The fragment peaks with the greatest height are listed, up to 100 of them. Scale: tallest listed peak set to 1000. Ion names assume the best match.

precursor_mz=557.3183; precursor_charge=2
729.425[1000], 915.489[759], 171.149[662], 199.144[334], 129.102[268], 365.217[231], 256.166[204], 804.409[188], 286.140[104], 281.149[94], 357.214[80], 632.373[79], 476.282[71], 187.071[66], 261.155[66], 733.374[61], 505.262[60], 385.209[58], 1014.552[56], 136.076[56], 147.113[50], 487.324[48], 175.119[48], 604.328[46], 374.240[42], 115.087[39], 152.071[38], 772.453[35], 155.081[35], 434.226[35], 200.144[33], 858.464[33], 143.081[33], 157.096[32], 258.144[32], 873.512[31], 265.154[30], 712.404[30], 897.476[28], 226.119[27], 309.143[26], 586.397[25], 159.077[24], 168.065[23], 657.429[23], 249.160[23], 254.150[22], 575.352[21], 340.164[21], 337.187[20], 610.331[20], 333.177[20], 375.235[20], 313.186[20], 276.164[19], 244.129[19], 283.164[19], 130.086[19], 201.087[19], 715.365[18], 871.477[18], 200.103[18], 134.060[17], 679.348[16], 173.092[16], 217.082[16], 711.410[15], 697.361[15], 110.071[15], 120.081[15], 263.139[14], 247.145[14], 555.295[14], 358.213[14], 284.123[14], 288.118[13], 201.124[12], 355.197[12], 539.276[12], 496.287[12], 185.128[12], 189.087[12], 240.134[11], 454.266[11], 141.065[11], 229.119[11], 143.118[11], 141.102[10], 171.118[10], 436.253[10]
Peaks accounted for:
- 175.119: y1 +R
- 276.164: y2 +T
- 375.235: y3 +V
- 476.282: y4 +T
- 575.352: y5 +V
- 632.373: y6 +G
- 729.425: y7 +P
- 365.217: y7(2+)
- 858.464: y8 +E
- 915.489: y9 +G
- 1014.552: y10 +V
- 199.144: b2 +VV
- 256.166: b3 +G
- 385.209: b4 +E
- 358.213: y3-NH3
- 711.410: y7-H2O
- 712.404: y7-NH3
- 897.476: y9-H2O
- 171.149: a2
- 357.214: a4
- 129.102: int(VG-CO)
- 155.081: int(PG)
- 157.096: int(VG)
- 159.077: int(GE-CO)
- 187.071: int(GE)
- 201.124: int(VT)
- 240.134: int(GVT-H2O)
- 254.150: int(PGV)
- 258.144: int(GVT)
- 284.123: int(GEP)
- 286.140: int(VGE)
- 355.197: int(PGVT)
- 454.266: int(PGVTV)
Candidate: VVGEPGVTVTR
Certainty: 99%
Formula: C48H84N14O16 | Mass error: +2.8 ppm | Explained intensity: 73% | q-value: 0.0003 | From protein: Transketolase (Tkt, P40142) | Measured neutral mass: 1112.622 Da | Cleavage: one end was not made by the enzyme

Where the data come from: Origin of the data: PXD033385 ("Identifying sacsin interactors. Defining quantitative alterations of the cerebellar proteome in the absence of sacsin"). The study covers Homo sapiens and Mus musculus. Recorded for this sample: strain: C57BL/6; material: cerebellum; genotype: Sacs knockout; extract: whole tissue lysate (8 M urea); method: Orbitrap Exploris 480. Digest: trypsin. Fragmented by HCD.